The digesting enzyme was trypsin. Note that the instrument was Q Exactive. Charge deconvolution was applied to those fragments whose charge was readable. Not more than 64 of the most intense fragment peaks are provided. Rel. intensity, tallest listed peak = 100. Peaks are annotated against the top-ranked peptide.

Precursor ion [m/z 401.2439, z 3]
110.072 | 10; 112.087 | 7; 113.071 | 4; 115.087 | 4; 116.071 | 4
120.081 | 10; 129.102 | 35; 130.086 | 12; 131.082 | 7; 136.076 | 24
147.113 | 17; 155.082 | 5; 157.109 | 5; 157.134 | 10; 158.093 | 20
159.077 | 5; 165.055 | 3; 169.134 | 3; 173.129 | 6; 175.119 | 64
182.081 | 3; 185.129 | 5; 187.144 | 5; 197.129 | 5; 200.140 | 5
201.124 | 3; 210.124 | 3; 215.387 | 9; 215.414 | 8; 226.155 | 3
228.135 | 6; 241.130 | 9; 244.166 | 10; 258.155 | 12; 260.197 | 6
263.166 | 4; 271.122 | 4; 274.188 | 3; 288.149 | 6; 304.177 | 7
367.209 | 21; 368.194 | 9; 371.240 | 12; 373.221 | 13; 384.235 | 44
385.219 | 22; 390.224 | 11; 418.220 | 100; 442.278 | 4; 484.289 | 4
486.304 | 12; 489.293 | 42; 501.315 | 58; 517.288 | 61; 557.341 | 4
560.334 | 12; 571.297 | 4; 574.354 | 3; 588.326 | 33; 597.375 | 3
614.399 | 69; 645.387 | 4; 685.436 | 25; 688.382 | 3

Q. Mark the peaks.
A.
147.113 y1
244.166 y2
501.315 y4
614.399 y5
685.436 y6
304.177 b2
418.220 b3
517.288 b4
588.326 b5
129.102 y1-H2O
130.086 y1-NH3
226.155 y2-H2O
484.289 y4-NH3
597.375 y5-NH3
571.297 b5-NH3
390.224 a3
489.293 a4
560.334 a5
157.134 int AI-CO
185.129 int AI
258.155 int TR
371.240 int ITR
442.278 int AITR
112.087 imm(R-NH3)
120.081 imm(F)

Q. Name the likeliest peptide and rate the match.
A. RFNVAITRPK (very high, 99%)

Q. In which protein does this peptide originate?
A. RNA helicase Mov10l1 (Mov10l1, Q99MV5), residues 1133 to 1142.